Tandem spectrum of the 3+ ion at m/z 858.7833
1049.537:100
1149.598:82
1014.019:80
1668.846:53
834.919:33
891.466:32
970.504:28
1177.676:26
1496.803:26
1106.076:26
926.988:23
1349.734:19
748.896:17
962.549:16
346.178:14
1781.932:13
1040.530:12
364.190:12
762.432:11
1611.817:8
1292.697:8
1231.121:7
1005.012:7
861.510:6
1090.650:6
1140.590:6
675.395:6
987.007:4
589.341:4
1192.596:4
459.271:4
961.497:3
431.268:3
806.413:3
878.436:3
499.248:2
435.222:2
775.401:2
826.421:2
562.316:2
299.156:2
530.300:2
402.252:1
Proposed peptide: LYSIASSAIGDFGDSKTVSLC[+57.0215]VKR
Conf.: 99%
Lower-ranked matches: none found
Modifications: carbamidomethylation on C21 | Elemental formula: C112H184N30O37S | Intensity explained: 96% | Cleavages seen: 20 of 23 | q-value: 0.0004 | Neutral mass: 2573.328 Da
Labelled peaks:
1049.537:100 [y20^2]
1149.598:82 [y22^2]
1014.019:80 [y19^2]
1668.846:53 [y15]
834.919:33 [y15^2]
891.466:32 [y16^2]
970.504:28 [y18^2]
1177.676:26 [y10]
1496.803:26 [y13]
1106.076:26 [y21^2]
926.988:23 [y17^2]
1349.734:19 [y12]
748.896:17 [y13^2]
962.549:16 [y8]
346.178:14 [b3-H2O]
1781.932:13 [y16]
1040.530:12 [y20-H2O^2]
364.190:12 [b3]
762.432:11 [y6]
1611.817:8 [y14]
1292.697:8 [y11]
1231.121:7 [y23^2]
1005.012:7 [y19-H2O^2]
861.510:6 [y7]
1090.650:6 [y9]
1140.590:6 [y22-H2O^2]
675.395:6 [y5]
987.007:4 [?]
589.341:4 [y10^2]
1192.596:4 [?]
459.271:4 [?]
961.497:3 [y18-H2O^2]
431.268:3 [?]
806.413:3 [y14^2]
878.436:3 [?]
499.248:2 [?]
435.222:2 [?]
775.401:2 [b8-H2O]
826.421:2 [y15-NH3^2]
562.316:2 [y4]
299.156:2 [?]
530.300:2 [b5-H2O]
402.252:1 [?]

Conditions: The sample analysed here came from Arabidopsis thaliana. Sample conditions: strain: Col-0; time: 2.5 weeks growth; medium: soil, 16 hour photoperiod. Enzyme: trypsin. The data come from Q Exactive.